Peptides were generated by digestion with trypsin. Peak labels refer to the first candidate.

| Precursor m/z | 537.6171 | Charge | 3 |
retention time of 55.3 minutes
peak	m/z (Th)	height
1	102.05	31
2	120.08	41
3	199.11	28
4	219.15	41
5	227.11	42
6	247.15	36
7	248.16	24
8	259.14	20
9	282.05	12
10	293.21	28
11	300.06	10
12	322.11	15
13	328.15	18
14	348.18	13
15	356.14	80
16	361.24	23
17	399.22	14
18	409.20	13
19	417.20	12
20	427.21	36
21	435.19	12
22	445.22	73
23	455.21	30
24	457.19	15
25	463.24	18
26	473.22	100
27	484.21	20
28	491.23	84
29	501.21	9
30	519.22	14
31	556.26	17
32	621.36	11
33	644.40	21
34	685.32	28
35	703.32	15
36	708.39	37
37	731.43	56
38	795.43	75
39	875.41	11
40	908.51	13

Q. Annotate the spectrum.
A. {"356.14": "int(PEE)", "795.43": "y7", "731.43": "y7-CH4SO", "120.08": "imm(F)", "219.15": "a2", "708.39": "y6", "247.15": "b2", "102.05": "imm(E)", "685.32": "b6-H2O", "248.16": "y2", "361.24": "y3", "644.40": "y6-CH4SO", "328.15": "int(TPE)", "556.26": "int(PEEIS)", "457.19": "int(TPEE)", "703.32": "b6", "322.11": "int(SSM(ox))", "908.51": "y8", "417.20": "int(EISS)", "435.19": "int(ISSM(ox))", "621.36": "y5"}

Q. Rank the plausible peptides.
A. VFTPEEISSM(ox)ILTK (near certain, 99%)